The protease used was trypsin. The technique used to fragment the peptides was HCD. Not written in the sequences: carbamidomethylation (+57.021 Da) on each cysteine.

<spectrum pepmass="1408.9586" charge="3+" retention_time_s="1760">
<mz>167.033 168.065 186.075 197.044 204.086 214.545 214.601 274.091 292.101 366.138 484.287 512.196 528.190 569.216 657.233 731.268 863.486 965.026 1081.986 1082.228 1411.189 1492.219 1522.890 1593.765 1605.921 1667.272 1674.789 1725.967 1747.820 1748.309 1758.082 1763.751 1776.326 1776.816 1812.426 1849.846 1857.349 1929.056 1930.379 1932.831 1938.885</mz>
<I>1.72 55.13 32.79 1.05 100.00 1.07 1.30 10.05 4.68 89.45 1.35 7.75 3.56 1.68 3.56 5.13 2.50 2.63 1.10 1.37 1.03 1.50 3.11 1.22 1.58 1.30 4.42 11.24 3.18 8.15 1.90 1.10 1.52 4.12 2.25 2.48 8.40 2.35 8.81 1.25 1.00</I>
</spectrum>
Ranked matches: no peptide assigned